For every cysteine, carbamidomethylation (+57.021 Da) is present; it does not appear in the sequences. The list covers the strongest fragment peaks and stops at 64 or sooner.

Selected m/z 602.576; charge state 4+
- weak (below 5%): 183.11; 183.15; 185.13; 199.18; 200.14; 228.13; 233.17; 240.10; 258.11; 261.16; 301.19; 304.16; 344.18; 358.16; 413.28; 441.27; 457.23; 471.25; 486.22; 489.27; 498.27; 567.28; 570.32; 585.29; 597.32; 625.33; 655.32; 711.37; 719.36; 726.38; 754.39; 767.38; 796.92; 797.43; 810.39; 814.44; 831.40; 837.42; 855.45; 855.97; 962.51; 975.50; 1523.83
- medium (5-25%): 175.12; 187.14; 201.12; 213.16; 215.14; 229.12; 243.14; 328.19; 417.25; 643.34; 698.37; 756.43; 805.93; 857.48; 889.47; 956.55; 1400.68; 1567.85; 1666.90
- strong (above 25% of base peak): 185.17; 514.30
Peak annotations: 175.12: y1 +R | 304.16: y2 +E | 417.25: y3 +L | 514.30: y4 +P | 643.34: y5 +E | 756.43: y6 +L | 857.48: y7 +T | 956.55: y8 +V | 1523.83: y13 | 805.93: y14^2 +S | 213.16: b2 +LV | 328.19: b3 +D | 441.27: b4 +I | 570.32: b5 +E | 698.37: b6 +Q | 726.38: b13^2 | 625.33: y5-H2O | 975.50: y17-NH3^2 | 185.17: a2 | 413.28: a4 | 183.11: internal VT-H2O | 187.14: internal TL-CO | 200.14: internal QV-CO | 201.12: internal VT | 215.14: internal TL | 228.13: internal QV | 229.12: internal DI | 240.10: internal EQ-H2O | 243.14: internal IE | 258.11: internal EQ | 344.18: internal TLE | 358.16: internal DIE | 457.23: internal VDIE | 486.22: internal DIEQ
Match: LVDIEQVSSTHAK(+43.01)VTLEPLER - 0.85; or anything else - 0.15
Modifications: carbamylation on K13
Formula: C104H175N29O36
Calculated mass: 2406.2755 Da
Bond coverage: 15 of 20
Protein: DNA-directed RNA polymerase subunit alpha (rpoA, A0A094ZRS5)
Location: 13-33
Taxon: Enterobacter cloacae

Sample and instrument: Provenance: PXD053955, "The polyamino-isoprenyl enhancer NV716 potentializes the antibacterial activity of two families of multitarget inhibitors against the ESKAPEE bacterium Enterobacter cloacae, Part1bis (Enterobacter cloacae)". Material from Enterobacter cloacae was analysed. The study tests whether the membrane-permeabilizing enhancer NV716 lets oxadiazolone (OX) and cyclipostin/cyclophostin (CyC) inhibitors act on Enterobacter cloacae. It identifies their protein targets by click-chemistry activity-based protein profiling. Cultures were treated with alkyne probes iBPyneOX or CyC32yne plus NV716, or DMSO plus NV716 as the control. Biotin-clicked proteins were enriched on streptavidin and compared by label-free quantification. Sample details: strain: ATCC 23355; material: cell lysate; extract: streptavidin enrichment of click-labelled proteins. The proteins underwent trypsin digestion. Measured on Q Exactive Plus. Multiply charged fragments may be listed at their singly charged m/z, since the data were charge-deconvoluted.